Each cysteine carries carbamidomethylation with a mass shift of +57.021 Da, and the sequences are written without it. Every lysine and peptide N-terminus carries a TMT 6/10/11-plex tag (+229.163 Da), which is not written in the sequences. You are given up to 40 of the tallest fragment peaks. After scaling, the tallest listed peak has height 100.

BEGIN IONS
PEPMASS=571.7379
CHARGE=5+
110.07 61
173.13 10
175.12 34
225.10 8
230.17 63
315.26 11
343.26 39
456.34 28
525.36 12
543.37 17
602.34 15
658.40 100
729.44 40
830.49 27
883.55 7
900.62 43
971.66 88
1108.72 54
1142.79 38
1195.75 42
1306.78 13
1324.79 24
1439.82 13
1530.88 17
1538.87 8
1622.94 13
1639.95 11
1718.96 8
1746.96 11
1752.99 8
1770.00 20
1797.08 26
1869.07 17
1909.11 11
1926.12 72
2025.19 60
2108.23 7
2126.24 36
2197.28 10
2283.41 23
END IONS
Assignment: LLSDATVEKDESHAGKVVLR (prob. 0.99)
Modifications: only the fixed ones
Calculated mass: 2853.6532 Da
Explained intensity: 87%
Bonds covered: 15 of 19
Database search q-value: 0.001
From protein: Protein FAM50A (FAM50A, Q14320)
Protein positions: 290-309
Residues the ladder does not order: G15-L19
Assigned peaks: 175.12 [y1], 900.62 [y6], 971.66 [y7], 1108.72 [y8], 1195.75 [y9], 1324.79 [y10], 1439.82 [y11], 1797.08 [y12], 1926.12 [y13], 2025.19 [y14], 2126.24 [y15], 2197.28 [y16], 343.26 [b1], 456.34 [b2], 543.37 [b3], 658.40 [b4], 729.44 [b5], 830.49 [b6], 1530.88 [b10], 1746.96 [b12], 1306.78 [y10-18], 1909.11 [y13-17], 2108.23 [y15-18], 525.36 [b3-18], 315.26 [a1], 1718.96 [a12], 225.10 [SH internal], 602.34 [EKD internal], 110.07 [imm. H], 230.17 [cleaved tag]

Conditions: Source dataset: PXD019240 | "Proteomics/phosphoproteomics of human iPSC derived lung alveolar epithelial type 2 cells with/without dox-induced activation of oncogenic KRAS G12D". The sample comes from Homo sapiens. Digest: trypsin. Instrument of acquisition: Q Exactive HF-X. Fragment peaks have been charge-reduced to 1+ wherever their charge could be determined.